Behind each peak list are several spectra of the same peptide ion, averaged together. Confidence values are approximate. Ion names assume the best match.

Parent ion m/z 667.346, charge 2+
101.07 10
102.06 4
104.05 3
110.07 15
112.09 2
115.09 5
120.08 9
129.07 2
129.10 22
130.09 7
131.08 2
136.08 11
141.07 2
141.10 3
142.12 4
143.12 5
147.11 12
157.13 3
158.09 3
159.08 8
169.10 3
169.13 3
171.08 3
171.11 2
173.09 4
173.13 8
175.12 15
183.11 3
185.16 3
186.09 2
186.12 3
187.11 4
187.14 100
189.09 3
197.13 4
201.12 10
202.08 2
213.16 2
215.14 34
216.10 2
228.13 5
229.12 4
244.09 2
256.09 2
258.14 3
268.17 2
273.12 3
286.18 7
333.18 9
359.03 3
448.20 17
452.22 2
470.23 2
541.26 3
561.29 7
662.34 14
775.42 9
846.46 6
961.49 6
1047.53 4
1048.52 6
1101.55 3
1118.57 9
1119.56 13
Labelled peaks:
102.06  imm E
129.10  y1-H2O
130.09  y1-NH3
131.08  internal AS-CO
141.07  internal AS-H2O
147.11  y1
159.08  internal AS
187.14  a2
197.13  b2-H2O
201.12  internal IN[Deamidated]-CO
215.14  b2
229.12  internal IN[Deamidated]
258.14  y2-H2O
268.17  b3-H2O
286.18  b3
333.18  y3
448.20  y4
470.23  b5-H2O
541.26  b6-H2O
561.29  y5
662.34  y6
775.42  y7
846.46  y8
961.49  y9
1048.52  y10
1101.55  y11-H2O
1119.56  y11
Putative peptide: TIASN[Deamidated]AITIN[Deamidated]GEK
P(correct): 99%
PTMs: deamidation on N5 and deamidation on N10
Formula: C56H96N14O23
Share of listed intensity explained: 65%
Cleavages seen: 10 of 12
From protein: Tyrosine--tRNA ligase (tyrS, P0AGJ9)
Organism: Escherichia coli
Order taken from the database: T1-I2, G11-E12

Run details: Origin (species): Escherichia coli. Fragmentation mode: HCD.